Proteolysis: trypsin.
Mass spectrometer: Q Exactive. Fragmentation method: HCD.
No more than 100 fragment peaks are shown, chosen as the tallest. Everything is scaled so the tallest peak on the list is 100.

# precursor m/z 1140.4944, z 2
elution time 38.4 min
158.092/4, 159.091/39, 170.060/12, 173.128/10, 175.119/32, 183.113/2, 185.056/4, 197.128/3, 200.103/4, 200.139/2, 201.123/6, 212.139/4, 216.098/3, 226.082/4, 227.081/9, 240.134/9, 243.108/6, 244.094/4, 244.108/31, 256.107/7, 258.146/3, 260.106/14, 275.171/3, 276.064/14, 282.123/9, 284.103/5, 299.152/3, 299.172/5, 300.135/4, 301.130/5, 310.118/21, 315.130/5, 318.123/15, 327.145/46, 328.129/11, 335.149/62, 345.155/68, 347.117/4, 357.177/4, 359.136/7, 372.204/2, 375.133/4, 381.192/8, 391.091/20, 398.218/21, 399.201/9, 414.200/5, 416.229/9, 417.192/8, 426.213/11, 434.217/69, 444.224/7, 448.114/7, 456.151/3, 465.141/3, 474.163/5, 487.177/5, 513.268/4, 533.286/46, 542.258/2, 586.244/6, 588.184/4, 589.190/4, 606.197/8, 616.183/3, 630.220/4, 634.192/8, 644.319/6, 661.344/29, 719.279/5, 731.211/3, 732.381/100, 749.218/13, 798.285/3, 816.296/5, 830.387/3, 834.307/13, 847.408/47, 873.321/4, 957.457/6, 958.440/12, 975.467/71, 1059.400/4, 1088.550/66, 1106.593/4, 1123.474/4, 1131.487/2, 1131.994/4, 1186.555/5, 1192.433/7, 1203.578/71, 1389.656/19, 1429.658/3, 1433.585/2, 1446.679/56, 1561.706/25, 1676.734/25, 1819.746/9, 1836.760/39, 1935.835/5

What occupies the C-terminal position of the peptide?
Residue: arginine (R).

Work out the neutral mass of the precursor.
2278.974 Da, obtained as 2 × (m/z − 1.00728).

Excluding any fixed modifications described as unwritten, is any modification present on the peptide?
Yes, modified as follows: carbamidomethylation on C5 and carbamidomethylation on C18.

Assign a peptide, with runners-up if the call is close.
WGTVC[Carbamidomethyl]DDGWDIQDAQVVC[Carbamidomethyl]R [99%]

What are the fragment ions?
y1-NH3 = 158.092, imm(W) = 159.091, TV-CO internal = 173.128, y1 = 175.119, TV-H2O internal = 183.113, AQ internal = 200.103, TV internal = 201.123, QD-CO internal = 216.098, GTV-H2O internal = 240.134, QD internal = 244.094, b2 = 244.108, GTV internal = 258.146, VC[Carbamidomethyl] internal = 260.106, C[Carbamidomethyl]D internal = 276.064, AQV internal = 299.172, QDA internal = 315.130, y2-NH3 = 318.123, b3-H2O = 327.145, y2 = 335.149, b3 = 345.155, DIQ internal = 357.177, DGW internal = 359.136, VC[Carbamidomethyl]D internal = 375.133, C[Carbamidomethyl]DD internal = 391.091, DAQV internal = 414.200, a4 = 416.229, y3-NH3 = 417.192, b4-H2O = 426.213, y3 = 434.217, b4 = 444.224, C[Carbamidomethyl]DDG internal = 448.114, DDGW internal = 474.163, y4 = 533.286, b5-H2O = 586.244, y5-NH3 = 644.319, y5 = 661.344, b6 = 719.279, y6 = 732.381, b7-H2O = 816.296, y7-NH3 = 830.387, b7 = 834.307, y7 = 847.408, b8-H2O = 873.321, y8-H2O = 957.457, y8-NH3 = 958.440, y8 = 975.467, b9-H2O = 1059.400, y9 = 1088.550, parent-H2O++ = 1131.487, parent-H2O++ iso1 = 1131.994, y10-NH3 = 1186.555, b10 = 1192.433, y10 = 1203.578, y11 = 1389.656, y12-NH3 = 1429.658, b12 = 1433.585, y12 = 1446.679, y13 = 1561.706, y14 = 1676.734, y15-NH3 = 1819.746, y15 = 1836.760, y16 = 1935.835

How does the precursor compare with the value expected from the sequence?
The error is +0.3 ppm, given a calculated m/z of 1140.4941.

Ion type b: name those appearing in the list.
b2, b3, b4, b6, b7, b10 and b12.

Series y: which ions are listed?
y1, y2, y3, y4, y5, y6, y7, y8, y9, y10, y11, y12, y13, y14, y15 and y16.